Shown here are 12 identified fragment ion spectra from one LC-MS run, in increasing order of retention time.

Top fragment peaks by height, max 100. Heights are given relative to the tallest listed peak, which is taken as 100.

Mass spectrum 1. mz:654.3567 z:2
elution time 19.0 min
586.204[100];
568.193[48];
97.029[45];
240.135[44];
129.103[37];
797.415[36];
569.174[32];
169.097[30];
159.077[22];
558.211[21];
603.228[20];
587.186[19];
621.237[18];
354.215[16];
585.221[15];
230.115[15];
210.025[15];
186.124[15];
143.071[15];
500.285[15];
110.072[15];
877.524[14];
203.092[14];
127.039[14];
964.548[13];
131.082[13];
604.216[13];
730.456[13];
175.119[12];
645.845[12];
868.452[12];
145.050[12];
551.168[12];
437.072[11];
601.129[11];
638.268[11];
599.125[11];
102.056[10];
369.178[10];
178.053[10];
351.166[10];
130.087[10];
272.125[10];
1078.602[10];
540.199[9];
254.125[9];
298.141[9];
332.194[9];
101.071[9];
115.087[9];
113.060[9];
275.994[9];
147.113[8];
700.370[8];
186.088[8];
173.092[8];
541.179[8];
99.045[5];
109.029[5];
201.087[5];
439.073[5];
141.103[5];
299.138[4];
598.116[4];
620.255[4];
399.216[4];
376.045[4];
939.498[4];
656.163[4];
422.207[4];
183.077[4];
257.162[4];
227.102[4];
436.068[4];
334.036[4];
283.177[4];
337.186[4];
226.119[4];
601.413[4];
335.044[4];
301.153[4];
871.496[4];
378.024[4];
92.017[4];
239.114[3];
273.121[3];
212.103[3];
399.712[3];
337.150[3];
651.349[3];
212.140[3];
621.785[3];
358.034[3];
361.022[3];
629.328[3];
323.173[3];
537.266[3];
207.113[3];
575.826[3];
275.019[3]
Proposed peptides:
1. SAANSFEIRGKK (confidence 0.90)
Chemical formula: C56H94N18O18
Neutral mass: 1306.699 Da
Marked peaks: 102.06 imm E; 129.10 y1-H2O+; 130.09 y1-NH3+; 131.08 a2+; 147.11 y1+; 159.08 b2+; 212.10 b3-H2O+; 230.12 b3+; 601.41 y5+; 645.85 parent-NH3++; 730.46 y6+; 877.52 y7+; 964.55 y8+; 1078.60 y9+

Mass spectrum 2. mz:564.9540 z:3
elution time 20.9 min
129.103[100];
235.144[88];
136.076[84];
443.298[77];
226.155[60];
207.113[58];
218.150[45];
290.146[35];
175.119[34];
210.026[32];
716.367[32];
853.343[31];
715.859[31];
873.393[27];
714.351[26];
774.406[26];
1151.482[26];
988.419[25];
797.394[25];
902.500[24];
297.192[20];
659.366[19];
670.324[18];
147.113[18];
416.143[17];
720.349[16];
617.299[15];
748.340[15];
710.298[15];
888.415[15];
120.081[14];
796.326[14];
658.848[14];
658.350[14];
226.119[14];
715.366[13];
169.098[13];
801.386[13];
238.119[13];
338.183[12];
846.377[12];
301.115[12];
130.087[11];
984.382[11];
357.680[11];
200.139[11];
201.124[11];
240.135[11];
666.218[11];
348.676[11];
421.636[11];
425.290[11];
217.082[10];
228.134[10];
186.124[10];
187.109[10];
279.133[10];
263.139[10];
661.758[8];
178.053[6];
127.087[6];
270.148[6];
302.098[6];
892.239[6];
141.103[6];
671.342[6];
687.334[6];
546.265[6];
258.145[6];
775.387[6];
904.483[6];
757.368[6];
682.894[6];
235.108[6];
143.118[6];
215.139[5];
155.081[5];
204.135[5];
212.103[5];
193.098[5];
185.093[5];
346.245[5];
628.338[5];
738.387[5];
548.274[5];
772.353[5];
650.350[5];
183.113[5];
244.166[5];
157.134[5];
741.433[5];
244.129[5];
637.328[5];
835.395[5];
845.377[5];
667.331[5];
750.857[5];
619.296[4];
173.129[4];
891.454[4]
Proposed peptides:
1. VYDGENLKDTDPKAK (confidence 0.99)
Chemical formula: C73H117N19O27
Neutral mass: 1691.840 Da
Marked peaks: 129.10 y1-H2O+; 130.09 y1-NH3+; 136.08 imm Y; 147.11 y1+; 200.14 y2-H2O+; 201.12 y2-NH3+; 218.15 y2+; 235.14 a2+; 263.14 b2+; 297.19 internal PKA; 301.12 internal GEN; 302.10 internal DGE; 346.25 y3+; 416.14 internal DGEN; 425.29 y4-H2O+; 443.30 y4+; 658.35 y12++; 658.85 y12++ isotope; 659.37 y6+; 715.86 y13++; 716.37 y13++ isotope; 757.37 y7-NH3+; 774.41 y7+; 797.39 y14++; 902.50 y8+

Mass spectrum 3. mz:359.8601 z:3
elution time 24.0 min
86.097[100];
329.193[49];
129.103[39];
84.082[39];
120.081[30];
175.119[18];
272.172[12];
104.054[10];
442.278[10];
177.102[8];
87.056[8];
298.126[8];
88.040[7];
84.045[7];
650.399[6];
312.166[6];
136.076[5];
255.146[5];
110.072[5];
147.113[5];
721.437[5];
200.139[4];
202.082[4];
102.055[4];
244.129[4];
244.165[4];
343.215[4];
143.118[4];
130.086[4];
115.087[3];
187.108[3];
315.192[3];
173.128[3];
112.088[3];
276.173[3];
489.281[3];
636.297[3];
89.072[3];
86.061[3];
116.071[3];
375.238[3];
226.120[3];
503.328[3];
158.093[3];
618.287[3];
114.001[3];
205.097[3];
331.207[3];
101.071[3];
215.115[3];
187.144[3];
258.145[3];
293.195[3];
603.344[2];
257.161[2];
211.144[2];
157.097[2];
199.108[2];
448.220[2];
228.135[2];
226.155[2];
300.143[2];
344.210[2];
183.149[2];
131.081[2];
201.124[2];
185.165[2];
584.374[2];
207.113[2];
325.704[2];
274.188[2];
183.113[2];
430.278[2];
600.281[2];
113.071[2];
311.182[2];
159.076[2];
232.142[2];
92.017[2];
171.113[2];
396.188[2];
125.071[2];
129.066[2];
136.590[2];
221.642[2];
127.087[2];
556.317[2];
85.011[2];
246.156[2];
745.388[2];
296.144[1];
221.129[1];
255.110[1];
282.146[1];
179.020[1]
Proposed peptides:
1. GFKDSTLGPR (confidence 0.99)
Chemical formula: C47H76N14O15
Neutral mass: 1076.558 Da
Marked peaks: 84.08 imm K-NH3; 86.10 imm L/I; 88.04 imm D; 112.09 imm R-NH3; 120.08 imm F; 136.59 y2++; 143.12 internal LG-CO; 158.09 y1-NH3+; 171.11 internal LG; 175.12 y1+; 177.10 a2+; 205.10 b2+; 221.64 y4++; 244.13 internal KD; 255.15 y2-NH3+; 272.17 y2+; 276.17 internal FK; 311.18 y3-H2O+; 312.17 y3-NH3+; 329.19 y3+; 442.28 y4+; 448.22 b4+; 618.29 b6-H2O+; 636.30 b6+; 745.39 y7+

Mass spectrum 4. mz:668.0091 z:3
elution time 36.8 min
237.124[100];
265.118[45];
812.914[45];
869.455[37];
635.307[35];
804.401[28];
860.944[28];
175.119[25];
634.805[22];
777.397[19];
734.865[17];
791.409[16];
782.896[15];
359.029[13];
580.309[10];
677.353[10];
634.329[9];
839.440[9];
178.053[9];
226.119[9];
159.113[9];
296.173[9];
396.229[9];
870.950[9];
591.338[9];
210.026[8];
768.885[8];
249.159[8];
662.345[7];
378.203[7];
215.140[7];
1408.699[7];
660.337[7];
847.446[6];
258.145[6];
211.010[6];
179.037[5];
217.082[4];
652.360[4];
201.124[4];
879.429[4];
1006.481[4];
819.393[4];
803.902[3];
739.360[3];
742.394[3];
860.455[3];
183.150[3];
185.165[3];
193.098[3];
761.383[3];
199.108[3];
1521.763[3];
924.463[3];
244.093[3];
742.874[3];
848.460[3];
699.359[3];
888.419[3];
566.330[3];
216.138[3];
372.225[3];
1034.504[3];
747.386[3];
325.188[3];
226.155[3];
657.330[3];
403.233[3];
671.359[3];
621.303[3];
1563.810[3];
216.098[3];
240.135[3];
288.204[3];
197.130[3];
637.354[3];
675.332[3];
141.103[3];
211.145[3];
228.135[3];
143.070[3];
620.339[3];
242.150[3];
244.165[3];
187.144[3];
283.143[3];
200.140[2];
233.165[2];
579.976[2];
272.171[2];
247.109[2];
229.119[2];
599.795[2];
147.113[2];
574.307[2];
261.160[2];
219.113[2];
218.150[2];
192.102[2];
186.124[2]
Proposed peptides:
1. TYIAAENRYESIPYRR (confidence 0.99)
Chemical formula: C89H136N26O27
Neutral mass: 2001.005 Da
Marked peaks: 175.12 y1+; 183.15 internal IP-CO; 201.12 internal SI; 211.15 internal IP; 216.10 internal EN-CO; 217.08 internal ES; 237.12 a2+; 244.09 internal EN; 247.11 b2-H2O+; 265.12 b2+; 296.17 y4++; 378.20 b3+; 396.23 y6++; 574.31 y4-NH3+; 579.98 y14+++; 591.34 y4+; 620.34 y9++; 634.33 y15+++; 677.35 y10++; 768.89 y12-NH3++; 777.40 y12++; 803.90 y13-H2O++; 804.40 y13-NH3++; 812.91 y13++; 860.46 y14-H2O++; 860.94 y14-NH3++; 869.46 y14++

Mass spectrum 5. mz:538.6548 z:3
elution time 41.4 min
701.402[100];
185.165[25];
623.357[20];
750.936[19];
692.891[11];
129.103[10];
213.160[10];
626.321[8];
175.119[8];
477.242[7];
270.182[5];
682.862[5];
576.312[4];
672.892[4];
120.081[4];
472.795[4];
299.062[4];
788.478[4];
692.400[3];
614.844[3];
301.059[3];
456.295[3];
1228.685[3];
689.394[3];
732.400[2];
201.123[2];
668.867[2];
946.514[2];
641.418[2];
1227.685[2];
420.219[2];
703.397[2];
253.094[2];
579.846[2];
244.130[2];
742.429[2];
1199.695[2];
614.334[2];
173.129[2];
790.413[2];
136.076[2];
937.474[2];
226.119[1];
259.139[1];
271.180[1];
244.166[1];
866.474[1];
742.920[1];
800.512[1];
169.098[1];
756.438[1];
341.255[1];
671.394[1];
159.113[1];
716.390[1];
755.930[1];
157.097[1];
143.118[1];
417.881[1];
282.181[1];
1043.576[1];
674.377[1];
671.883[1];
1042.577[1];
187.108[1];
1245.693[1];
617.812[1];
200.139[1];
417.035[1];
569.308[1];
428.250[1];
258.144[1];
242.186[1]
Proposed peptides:
1. LVGVSVDRFGKPALR (confidence 0.99)
Chemical formula: C73H124N22O19
Neutral mass: 1612.943 Da
Marked peaks: 120.08 imm F; 129.10 internal VG-CO; 157.10 internal VG; 159.11 internal VS-CO; 169.10 internal PA; 175.12 y1+; 185.17 a2+; 187.11 internal VS; 213.16 b2+; 226.12 internal GVS-H2O; 242.19 a3+; 244.13 internal GVS; 270.18 b3+; 271.18 y2-NH3+; 282.18 internal PAL; 456.30 y4+; 472.80 y8++; 614.84 y11-NH3++; 623.36 y11++; 641.42 y6+; 672.89 y12++; 692.40 y13-H2O++; 692.89 y13-NH3++; 701.40 y13++; 742.43 y14-NH3++; 750.94 y14++; 788.48 y7+; 1042.58 y9-NH3+; 1043.58 y9-NH3+ isotope; 1227.69 y11-H2O+; 1228.69 y11-NH3+
Another precursor seems to contribute: DAKLDKSQIHDIVLVGGSTR (4+), giving 420.22 y4+; 428.25 b4+; 477.24 y5+; 576.31 y6+; 689.39 y7+

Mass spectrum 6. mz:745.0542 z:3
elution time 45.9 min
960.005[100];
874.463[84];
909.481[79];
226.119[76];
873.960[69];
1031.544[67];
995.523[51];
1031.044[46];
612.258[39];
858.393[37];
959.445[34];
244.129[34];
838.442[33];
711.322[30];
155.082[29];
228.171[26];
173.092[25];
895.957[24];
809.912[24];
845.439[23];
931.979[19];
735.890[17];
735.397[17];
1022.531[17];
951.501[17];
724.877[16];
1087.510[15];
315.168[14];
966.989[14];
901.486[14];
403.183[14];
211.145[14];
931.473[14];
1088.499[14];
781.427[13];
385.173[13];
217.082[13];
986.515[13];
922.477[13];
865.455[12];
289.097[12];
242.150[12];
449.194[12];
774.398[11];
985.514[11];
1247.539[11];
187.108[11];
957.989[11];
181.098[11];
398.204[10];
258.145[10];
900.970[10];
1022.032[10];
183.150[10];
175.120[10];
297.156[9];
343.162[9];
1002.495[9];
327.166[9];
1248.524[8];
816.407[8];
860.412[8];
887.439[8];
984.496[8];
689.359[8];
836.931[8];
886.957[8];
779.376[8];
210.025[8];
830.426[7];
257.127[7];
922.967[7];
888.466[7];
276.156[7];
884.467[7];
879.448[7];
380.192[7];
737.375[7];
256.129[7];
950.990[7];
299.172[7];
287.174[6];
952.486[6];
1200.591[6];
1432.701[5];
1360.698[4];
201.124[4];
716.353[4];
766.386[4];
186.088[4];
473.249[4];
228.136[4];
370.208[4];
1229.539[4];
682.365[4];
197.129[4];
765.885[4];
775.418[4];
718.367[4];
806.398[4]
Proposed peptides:
1. ATAATAANLAAFEERRAELEK (confidence 0.99)
Chemical formula: C95H157N29O33
Neutral mass: 2232.141 Da
Marked peaks: 155.08 b2-H2O+; 173.09 b2+; 186.09 internal AN; 226.12 b3-H2O+; 228.14 internal NL; 244.13 b3+; 257.13 internal AAN; 258.15 y2-H2O+; 276.16 y2+; 287.17 a4+; 297.16 b4-H2O+; 299.17 internal ANL; 315.17 b4+; 370.21 internal AANL; 398.20 b5-H2O+; 689.36 y11++; 724.88 y12++; 781.43 y13++; 838.44 y14++; 865.46 y15-NH3++; 873.96 y15++; 874.46 y15++ isotope; 900.97 y16-NH3++; 909.48 y16++; 922.97 b18++; 950.99 y17-H2O++; 960.01 y17++; 986.52 y18-H2O++; 995.52 y18++; 1022.03 y19-H2O++; 1022.53 y19-NH3++; 1031.04 y19++; 1031.54 y19++ isotope; 1360.70 y11-NH3+

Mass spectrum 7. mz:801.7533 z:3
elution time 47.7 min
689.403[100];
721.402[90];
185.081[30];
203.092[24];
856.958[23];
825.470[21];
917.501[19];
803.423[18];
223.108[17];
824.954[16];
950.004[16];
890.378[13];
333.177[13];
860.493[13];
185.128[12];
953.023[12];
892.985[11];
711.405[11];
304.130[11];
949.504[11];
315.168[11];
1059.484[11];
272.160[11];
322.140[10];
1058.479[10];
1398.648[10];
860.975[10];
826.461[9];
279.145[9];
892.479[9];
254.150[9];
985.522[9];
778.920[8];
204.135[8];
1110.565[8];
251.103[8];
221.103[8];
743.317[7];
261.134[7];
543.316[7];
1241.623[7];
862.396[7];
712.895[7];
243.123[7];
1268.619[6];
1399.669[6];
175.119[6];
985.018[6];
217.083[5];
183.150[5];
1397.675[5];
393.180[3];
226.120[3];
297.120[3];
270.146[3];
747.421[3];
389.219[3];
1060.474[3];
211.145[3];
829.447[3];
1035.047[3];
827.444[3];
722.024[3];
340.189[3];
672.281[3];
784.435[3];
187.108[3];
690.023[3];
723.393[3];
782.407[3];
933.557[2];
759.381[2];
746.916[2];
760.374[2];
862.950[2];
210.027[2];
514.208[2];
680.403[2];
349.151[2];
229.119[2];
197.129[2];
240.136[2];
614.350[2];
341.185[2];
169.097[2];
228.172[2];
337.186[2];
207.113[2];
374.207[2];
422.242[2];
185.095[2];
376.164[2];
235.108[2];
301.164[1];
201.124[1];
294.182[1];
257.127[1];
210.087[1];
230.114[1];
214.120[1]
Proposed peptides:
1. IASYANAGVDPAIM[+15.9949]GIGPVSATRR (confidence 0.90)
Chemical formula: C103H171N31O33S
Neutral mass: 2402.238 Da
Marked peaks: 175.12 y1+; 185.13 b2+; 254.15 b3-H2O+; 257.13 internal ANA; 272.16 b3+; 304.13 internal ASY-H2O; 322.14 internal ASY; 341.19 internal GPVS; 349.15 internal YAN; 393.18 internal ASYA; 422.24 y8++; 689.40 y6+; 712.90 y14-NH3++; 721.40 y14++; 746.92 y15-CH4SO++; 747.42 y15-CH4SO++ isotope; 778.92 y15++; 825.47 y8-H2O+; 826.46 y8-NH3+; 856.96 y17++; 892.48 y18++; 892.99 y18++ isotope; 917.50 y19-CH4SO++; 949.50 y19++; 950.00 y19++ isotope; 953.02 y20-CH4SO++; 985.02 y20++; 985.52 y20++ isotope

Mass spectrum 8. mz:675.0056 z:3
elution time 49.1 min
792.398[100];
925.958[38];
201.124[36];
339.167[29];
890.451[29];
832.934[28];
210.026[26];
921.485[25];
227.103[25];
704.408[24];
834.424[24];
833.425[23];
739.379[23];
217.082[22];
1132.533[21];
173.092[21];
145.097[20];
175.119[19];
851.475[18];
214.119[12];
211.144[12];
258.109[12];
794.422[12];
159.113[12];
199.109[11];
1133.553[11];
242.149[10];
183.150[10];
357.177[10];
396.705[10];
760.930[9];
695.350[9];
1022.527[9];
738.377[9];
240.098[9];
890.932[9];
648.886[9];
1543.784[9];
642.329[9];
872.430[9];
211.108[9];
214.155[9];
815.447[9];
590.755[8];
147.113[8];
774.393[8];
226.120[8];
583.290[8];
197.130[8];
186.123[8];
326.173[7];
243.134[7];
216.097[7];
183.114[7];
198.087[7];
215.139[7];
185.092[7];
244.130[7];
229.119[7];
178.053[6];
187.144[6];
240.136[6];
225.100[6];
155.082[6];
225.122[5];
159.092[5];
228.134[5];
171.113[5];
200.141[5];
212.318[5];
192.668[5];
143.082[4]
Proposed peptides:
1. TAADAAARFAGEVPGNVYSR (confidence 0.90)
Chemical formula: C87H135N27O29
Neutral mass: 2021.995 Da
Marked peaks: 145.10 a2+; 155.08 b2-H2O+; 173.09 b2+; 175.12 y1+; 214.12 internal AAA; 226.12 b3-H2O+; 244.13 b3+; 258.11 internal AAD; 326.17 internal EVP; 339.17 y6-H2O++; 357.18 internal AGEV; 396.71 y7++; 695.35 y6+; 774.39 y7-H2O+; 792.40 y7+; 832.93 y16++; 872.43 b18-H2O++; 890.45 y17++; 925.96 y18++; 1132.53 b12+

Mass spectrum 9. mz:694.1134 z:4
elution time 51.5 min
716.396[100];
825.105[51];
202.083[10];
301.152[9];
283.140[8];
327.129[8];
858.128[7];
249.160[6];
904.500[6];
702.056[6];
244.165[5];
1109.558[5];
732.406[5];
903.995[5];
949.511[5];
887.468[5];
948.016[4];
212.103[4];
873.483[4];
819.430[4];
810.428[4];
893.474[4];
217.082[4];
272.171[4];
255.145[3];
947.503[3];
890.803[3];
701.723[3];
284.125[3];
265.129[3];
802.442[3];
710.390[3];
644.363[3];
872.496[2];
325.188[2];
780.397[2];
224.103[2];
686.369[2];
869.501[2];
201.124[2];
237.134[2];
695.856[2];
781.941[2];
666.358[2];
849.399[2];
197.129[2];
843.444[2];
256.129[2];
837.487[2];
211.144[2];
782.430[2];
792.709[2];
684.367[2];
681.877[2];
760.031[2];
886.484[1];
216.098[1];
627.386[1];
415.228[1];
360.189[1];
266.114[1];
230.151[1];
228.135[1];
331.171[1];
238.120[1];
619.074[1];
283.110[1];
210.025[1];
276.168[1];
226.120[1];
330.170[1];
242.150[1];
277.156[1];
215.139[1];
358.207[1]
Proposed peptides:
1. NSVPNDPRSPFVTSGLRFGTPAVTTR (confidence 0.90)
Chemical formula: C121H193N37O38
Neutral mass: 2772.424 Da
Marked peaks: 197.13 internal VP; 201.12 internal VT; 202.08 b2+; 212.10 internal PN; 238.12 internal GTP-H2O; 256.13 internal GTP; 276.17 y2+; 283.14 b3-H2O+; 284.13 b3-NH3+; 301.15 b3+; 327.13 internal PND; 360.19 y3-NH3+; 681.88 y13++; 716.40 y20+++; 732.41 y14++; 781.94 y15++; 802.44 y8+; 825.11 y23+++; 858.13 y24+++; 904.00 y17++; 904.50 y17++ isotope; 947.50 y18++; 949.51 y9+

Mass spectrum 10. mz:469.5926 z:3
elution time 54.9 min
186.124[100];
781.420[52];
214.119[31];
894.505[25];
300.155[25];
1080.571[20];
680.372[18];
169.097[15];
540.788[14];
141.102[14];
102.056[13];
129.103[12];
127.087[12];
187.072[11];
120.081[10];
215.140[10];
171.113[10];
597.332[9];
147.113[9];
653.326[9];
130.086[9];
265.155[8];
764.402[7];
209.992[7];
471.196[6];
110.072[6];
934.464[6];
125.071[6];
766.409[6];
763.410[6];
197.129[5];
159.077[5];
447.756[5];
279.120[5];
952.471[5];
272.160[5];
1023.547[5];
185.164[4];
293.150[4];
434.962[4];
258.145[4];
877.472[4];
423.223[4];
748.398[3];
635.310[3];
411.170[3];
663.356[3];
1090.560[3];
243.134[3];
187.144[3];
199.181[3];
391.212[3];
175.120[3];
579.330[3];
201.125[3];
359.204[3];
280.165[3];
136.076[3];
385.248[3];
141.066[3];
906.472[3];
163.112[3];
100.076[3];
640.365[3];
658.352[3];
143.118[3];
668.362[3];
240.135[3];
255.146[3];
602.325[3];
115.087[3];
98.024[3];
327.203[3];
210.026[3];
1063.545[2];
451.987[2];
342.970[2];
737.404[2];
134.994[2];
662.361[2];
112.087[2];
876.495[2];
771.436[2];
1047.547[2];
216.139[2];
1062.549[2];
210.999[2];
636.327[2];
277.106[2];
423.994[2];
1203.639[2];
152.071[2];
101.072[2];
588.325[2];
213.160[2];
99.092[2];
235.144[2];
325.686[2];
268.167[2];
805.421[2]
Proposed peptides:
1. NVIGEITTRFEK (confidence 0.99)
Chemical formula: C62H103N17O20
Neutral mass: 1405.756 Da
Marked peaks: 102.06 imm E; 112.09 imm R-NH3; 120.08 imm F; 129.10 y1-H2O+; 130.09 y1-NH3+; 143.12 internal IG-CO; 147.11 y1+; 159.08 internal GE-CO; 171.11 internal IG; 185.16 internal VI-CO; 186.12 a2+; 187.07 internal GE; 187.14 internal IT-CO; 197.13 internal IT-H2O; 213.16 internal VI; 214.12 b2+; 215.14 internal IT; 243.13 internal EI; 258.15 y2-H2O+; 300.16 internal IGE; 327.20 b3+; 359.20 internal TTR; 391.21 y6++; 423.22 y3+; 447.76 y7++; 540.79 y9++; 579.33 y4+; 588.33 y10-H2O++; 597.33 y10++; 662.36 y5-H2O+; 680.37 y5+; 763.41 y6-H2O+; 764.40 y6-NH3+; 781.42 y6+; 876.50 y7-H2O+; 877.47 y7-NH3+; 894.51 y7+; 1023.55 y8+; 1062.55 y9-H2O+; 1063.55 y9-NH3+; 1080.57 y9+

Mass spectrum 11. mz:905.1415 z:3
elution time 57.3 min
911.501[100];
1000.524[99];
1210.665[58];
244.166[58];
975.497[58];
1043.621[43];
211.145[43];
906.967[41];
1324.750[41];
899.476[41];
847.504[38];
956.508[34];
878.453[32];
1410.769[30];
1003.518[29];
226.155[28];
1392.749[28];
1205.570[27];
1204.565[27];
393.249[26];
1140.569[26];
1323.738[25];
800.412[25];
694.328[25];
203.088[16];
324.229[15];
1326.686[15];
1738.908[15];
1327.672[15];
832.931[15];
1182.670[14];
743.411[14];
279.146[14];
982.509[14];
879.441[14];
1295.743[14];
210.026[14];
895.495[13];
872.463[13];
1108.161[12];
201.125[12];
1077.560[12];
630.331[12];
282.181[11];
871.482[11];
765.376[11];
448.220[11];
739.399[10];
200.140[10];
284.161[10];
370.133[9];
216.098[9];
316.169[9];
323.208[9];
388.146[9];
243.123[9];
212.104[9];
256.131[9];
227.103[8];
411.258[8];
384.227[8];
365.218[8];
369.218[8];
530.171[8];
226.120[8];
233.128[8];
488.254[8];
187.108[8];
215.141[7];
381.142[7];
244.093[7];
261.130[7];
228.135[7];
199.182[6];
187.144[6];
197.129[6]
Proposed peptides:
1. MAIVDRNVTPLLSVNDPSLMVGM[+15.9949]PK (confidence 0.85)
2. MAIVDRNVTPLLSVNDPSLM[+15.9949]VGMPK (confidence 0.15)
Chemical formula: C117H201N31O36S3
Neutral mass: 2712.403 Da
Marked peaks, taking the likeliest candidate: 203.09 b2+; 216.10 y4-NH3++; 226.16 y2-H2O+; 244.17 y2+; 316.17 b3+; 324.23 internal PLL; 384.23 y4-CH4SO+; 411.26 internal VTPL; 448.22 y4+; 488.25 y9++; 800.41 b7+; 871.48 a8+; 878.45 y8+; 899.48 b8+; 911.50 y9-CH4SO+; 975.50 y9+; 982.51 b9-H2O+; 1000.52 b9+; 1140.57 y11-CH4SO+; 1182.67 a11+; 1204.57 y11+; 1205.57 y11+ isotope; 1210.67 b11+; 1295.74 a12+; 1323.74 b12+; 1324.75 b12+ isotope; 1392.75 b13-H2O+; 1410.77 b13+; 1738.91 b16+

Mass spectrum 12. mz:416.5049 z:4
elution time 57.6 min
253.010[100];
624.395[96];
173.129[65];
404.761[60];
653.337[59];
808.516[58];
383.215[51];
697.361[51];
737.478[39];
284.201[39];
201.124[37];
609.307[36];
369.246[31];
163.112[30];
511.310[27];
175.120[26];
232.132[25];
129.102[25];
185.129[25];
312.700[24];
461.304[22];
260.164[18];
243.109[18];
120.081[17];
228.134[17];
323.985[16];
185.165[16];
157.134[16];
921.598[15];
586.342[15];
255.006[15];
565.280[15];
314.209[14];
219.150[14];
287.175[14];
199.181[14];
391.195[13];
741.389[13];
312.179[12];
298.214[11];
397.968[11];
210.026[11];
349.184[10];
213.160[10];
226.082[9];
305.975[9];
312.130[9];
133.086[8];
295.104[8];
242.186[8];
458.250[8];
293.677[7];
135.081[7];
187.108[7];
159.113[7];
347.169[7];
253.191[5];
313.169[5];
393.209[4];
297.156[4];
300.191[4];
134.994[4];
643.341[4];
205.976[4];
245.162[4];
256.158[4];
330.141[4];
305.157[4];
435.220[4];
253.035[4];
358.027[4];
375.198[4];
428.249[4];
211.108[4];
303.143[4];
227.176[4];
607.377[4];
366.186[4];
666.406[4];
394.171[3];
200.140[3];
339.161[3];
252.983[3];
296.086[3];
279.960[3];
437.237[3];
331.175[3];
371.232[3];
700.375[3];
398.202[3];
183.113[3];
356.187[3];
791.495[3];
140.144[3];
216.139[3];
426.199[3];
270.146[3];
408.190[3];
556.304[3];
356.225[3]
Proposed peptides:
1. SLINQSVIAILKAHR (confidence 0.99)
Chemical formula: C74H131N23O20
Neutral mass: 1661.990 Da
Marked peaks: 157.13 internal IA-CO; 159.11 internal SV-CO; 173.13 a2+; 175.12 y1+; 183.11 b2-H2O+; 185.13 internal IA; 185.17 internal VI-CO; 187.11 internal SV; 199.18 internal LI-CO; 200.14 internal KA; 201.12 b2+; 213.16 internal VI; 227.18 internal LI; 228.13 internal IN; 242.19 internal LK; 243.11 internal NQ; 256.16 y4++; 298.21 internal IAI; 300.19 internal SVI; 312.13 internal NQS-H2O; 312.18 y2+; 312.70 y5++; 314.21 b3+; 330.14 internal NQS; 366.19 y3-NH3+; 369.25 y6++; 371.23 internal SVIA; 383.22 y3+; 404.76 y7++; 428.25 b4+; 461.30 y8++; 511.31 y4+; 556.30 b5+; 624.40 y5+; 643.34 b6+; 666.41 y12-H2O++; 737.48 y6+; 791.50 y7-NH3+; 808.52 y7+; 921.60 y8+

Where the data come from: The protein sample was treated with trypsin for digestion. MS/MS on Q Exactive HF, fragmentation by HCD.